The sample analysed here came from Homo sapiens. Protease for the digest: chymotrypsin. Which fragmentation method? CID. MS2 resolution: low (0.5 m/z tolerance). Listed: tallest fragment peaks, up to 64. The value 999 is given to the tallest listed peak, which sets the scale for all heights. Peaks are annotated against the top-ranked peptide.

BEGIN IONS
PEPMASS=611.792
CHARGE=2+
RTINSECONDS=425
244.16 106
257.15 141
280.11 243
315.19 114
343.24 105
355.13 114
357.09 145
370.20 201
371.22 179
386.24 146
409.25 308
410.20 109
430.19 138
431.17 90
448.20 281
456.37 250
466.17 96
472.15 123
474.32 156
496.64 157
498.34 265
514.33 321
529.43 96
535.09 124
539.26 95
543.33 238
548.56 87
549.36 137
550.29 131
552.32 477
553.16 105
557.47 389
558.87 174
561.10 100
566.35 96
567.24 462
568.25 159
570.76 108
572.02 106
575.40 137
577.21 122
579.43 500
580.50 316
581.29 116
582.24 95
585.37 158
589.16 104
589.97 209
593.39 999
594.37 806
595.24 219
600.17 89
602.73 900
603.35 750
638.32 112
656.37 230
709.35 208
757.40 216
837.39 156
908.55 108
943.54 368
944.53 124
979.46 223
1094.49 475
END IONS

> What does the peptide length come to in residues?
12 residues long.

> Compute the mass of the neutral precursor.
Neutral mass = 2 × (m/z − 1.00728) = 1221.569 Da.

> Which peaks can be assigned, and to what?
{"280.11": "y2 +C[Carbamidomethyl]T", "409.25": "y3 +E", "466.17": "y4 +G", "567.24": "y5 +T", "709.35": "y7 +AA", "837.39": "y8 +K", "908.55": "y9 +A", "979.46": "y10 +A", "1094.49": "y11 +D", "244.16": "b2 +KD", "315.19": "b3 +A", "386.24": "b4 +A", "514.33": "b5 +K", "585.37": "b6 +A", "656.37": "b7 +A", "757.40": "b8 +T", "943.54": "b10 +GE", "552.32": "b11^2+ +C[Carbamidomethyl]", "448.20": "y4-H2O", "638.32": "y6 or b7-H2O", "602.73": "precursor-H2O^2+", "410.20": "y3 isotope", "568.25": "y5 isotope", "944.53": "b10 isotope"}

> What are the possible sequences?
KDAAKAATGEC[Carbamidomethyl]T
Conf.: 99%

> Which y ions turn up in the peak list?
y2, y3, y4, y5, y7, y8, y9, y10 and y11.

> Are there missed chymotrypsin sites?
It has none.